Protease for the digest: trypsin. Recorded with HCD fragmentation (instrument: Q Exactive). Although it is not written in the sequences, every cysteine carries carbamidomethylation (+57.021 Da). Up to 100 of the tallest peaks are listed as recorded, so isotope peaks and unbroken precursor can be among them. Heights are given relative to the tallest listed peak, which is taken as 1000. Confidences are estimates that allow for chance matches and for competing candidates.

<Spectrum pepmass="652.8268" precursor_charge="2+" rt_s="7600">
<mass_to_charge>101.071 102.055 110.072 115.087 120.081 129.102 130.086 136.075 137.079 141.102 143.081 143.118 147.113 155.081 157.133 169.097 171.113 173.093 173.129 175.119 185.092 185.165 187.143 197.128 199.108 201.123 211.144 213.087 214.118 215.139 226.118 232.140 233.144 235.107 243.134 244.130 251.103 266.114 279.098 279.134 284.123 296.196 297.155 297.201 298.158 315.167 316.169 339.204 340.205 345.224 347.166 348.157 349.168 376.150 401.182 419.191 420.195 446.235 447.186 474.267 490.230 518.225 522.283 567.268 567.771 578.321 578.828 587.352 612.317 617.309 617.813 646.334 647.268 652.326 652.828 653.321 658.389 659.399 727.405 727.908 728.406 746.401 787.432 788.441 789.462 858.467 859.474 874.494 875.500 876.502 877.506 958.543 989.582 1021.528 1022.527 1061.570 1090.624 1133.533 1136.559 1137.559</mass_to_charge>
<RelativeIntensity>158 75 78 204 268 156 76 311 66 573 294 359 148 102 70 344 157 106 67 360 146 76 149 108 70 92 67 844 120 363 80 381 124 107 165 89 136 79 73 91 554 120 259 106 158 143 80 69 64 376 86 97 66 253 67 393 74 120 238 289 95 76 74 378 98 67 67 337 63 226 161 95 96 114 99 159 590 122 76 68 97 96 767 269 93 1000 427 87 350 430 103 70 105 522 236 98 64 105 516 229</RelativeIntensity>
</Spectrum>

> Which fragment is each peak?
| m/z | ion |
|---|---|
| 175.119 | y(1) +R |
| 345.224 | y(3) +GI |
| 474.267 | y(4) +E |
| 587.352 | y(5) +I |
| 658.389 | y(6) +A |
| 787.432 | y(7) +E |
| 858.467 | y(8) +A |
| 1021.528 | y(9) +Y |
| 1136.559 | y(10) +D |
| 617.309 | y(11)(2+) +P |
| 169.097 | b(2) +AP |
| 284.123 | b(3) +D |
| 447.186 | b(4) +Y |
| 518.225 | b(5) +A |
| 647.268 | b(6) +E |
| 266.114 | b(3)-18 |
| 141.102 | a(2) |
| 419.191 | a(4) |
| 490.230 | a(5) |
| 652.828 | parent(2+) |
| 143.118 | int. GI-28 |
| 171.113 | int. GI |
| 185.092 | int. PD-28 |
| 213.087 | int. PD |
| 215.139 | int. IE-28 |
| 235.107 | int. YA |
| 243.134 | int. IE |
| 251.103 | int. DY-28 |
| 279.098 | int. DY |
| 376.150 | int. PDY |
| 102.055 | imm. E |
| 136.075 | imm. Y |
| 137.079 | imm. Y M+1 |
| 420.195 | a(4) M+1 |
| 617.813 | y(11)(2+) M+1 |
| 788.441 | y(7) M+1 |
| 859.474 | y(8) M+1 |
| 1022.527 | y(9) M+1 |
| 1137.559 | y(10) M+1 |

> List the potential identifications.
APDYAEAIEGIR 99%

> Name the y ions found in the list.
y1, y3, y4, y5, y6, y7, y8, y9, y10 and y11.

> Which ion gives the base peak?
The m/z 858.467 peak is y(8), meaning the last 8 residues (AEAIEGIR), charge 1+.